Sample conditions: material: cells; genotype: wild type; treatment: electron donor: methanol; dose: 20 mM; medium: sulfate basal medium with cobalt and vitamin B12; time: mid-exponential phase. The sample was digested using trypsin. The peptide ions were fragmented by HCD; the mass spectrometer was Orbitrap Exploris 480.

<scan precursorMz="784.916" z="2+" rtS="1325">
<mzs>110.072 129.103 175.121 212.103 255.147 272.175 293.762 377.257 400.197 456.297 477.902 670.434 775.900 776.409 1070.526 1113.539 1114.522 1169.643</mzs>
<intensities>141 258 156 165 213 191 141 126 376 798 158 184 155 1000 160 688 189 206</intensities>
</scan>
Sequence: RQDSVQNGLDALPR
Probability correct: 0.90
Lower-ranked matches: none in contention
Chemical formula: C64H109N23O23
Monoisotopic mass: 1567.8067 Da
Backbone bonds with an ion: 4 of 13
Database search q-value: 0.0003
Precursor neutral mass: 1567.817 Da
Residues the ladder does not order: R1-D3, S4-D10, A11-L12
Fragment assignments: y1 = 175.121; y2 = 272.175; y4 = 456.297; y11 = 1169.643; b3 = 400.197; b10 = 1113.539; y2-NH3 = 255.147; parent-NH3(2+) = 776.409